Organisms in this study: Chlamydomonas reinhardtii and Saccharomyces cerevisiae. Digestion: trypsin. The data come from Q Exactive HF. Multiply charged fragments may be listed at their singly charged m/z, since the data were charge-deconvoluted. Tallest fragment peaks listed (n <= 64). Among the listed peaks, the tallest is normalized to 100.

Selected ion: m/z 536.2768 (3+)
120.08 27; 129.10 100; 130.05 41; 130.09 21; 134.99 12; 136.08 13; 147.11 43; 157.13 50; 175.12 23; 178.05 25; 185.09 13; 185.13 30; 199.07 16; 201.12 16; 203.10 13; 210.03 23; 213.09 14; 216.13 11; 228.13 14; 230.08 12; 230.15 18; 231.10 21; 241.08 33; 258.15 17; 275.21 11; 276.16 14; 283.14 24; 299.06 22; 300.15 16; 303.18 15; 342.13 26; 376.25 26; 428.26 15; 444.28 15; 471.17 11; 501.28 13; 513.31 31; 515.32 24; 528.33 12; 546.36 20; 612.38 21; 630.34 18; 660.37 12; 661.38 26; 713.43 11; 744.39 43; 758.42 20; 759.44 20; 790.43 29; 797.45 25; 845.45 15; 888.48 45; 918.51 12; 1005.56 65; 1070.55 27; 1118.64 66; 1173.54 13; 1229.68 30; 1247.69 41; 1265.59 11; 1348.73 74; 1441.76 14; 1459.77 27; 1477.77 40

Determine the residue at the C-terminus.
It is lysine (K).

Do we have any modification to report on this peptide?
Yes: acetylation on the N-terminus.

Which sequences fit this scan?
[+42.0106]-SETELSKEDAVTKK [99%]

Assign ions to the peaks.
- 129.10: y1-H2O
- 1348.73: y12
- 1118.64: y10
- 1005.56: y9
- 147.11: y1
- 1247.69: y11
- 130.05: b1
- 1477.77: y13
- 241.08: b2-H2O
- 1229.68: y11-H2O
- 790.43: y7
- 1459.77: y13-H2O
- 376.25: y3
- 342.13: b3-H2O
- 661.38: y6
- 130.09: y1-NH3
- 231.10: a2
- 546.36: y5
- 230.15: internal TK
- 258.15: internal KE
- 201.12: internal LS
- 216.13: internal SK
- 471.17: b4-H2O
- 275.21: y2

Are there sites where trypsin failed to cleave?
Yes, 2: after K7 and K13.

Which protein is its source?
Nucleolar protein 13 (NOP13, P53883, Saccharomyces cerevisiae), residues 2 to 15.

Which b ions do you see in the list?
b1.

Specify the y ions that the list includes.
y1, y2, y3, y5, y6, y7, y9, y10, y11, y12 and y13.